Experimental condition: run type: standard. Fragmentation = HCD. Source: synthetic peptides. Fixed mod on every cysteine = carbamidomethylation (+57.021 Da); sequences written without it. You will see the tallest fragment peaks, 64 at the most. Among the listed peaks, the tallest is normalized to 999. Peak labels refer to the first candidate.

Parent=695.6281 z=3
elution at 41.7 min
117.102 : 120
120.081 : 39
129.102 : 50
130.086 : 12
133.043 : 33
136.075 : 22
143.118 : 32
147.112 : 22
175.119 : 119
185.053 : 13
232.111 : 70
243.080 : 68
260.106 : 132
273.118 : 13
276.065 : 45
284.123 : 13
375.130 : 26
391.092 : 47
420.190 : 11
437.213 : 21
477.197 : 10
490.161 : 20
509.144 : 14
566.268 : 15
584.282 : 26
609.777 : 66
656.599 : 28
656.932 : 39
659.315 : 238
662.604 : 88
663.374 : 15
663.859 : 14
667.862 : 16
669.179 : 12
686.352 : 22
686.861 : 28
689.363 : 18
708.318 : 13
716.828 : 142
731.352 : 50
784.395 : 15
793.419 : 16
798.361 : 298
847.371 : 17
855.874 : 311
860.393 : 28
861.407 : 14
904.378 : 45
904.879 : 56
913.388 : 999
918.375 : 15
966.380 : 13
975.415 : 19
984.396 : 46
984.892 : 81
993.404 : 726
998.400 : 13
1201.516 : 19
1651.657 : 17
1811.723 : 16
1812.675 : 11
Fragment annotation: 175.119 = y1, 437.213 = y3, 584.282 = y4, 731.352 = y5, 860.393 = y6, 975.415 = y7, 566.268 = y8(2+), 609.777 = y9(2+), 659.315 = y10(2+), 716.828 = y11(2+), 798.361 = y12(2+), 855.874 = y13(2+), 913.388 = y14(2+), 993.404 = y15(2+), 662.604 = y15(3+), 260.106 = b2, 375.130 = b3, 490.161 = b4, 273.118 = y2-NH3, 420.190 = y3-NH3, 708.318 = y11-NH3(2+), 904.378 = y14-H2O(2+), 904.879 = y14-NH3(2+), 984.396 = y15-H2O(2+), 984.892 = y15-NH3(2+), 232.111 = a2, 276.065 = int CD, 391.092 = int CDD, 120.081 = immonium F, 133.043 = immonium C(cam), 136.075 = immonium Y
Potential peptides:
  VCDDYDVSRDEFFFDR 99%
Modified residues: only the fixed ones; Calculated mass: 2083.8582 Da; Mass error: +2.1 ppm; Matched intensity: 84%; Measured neutral mass: 2083.862 Da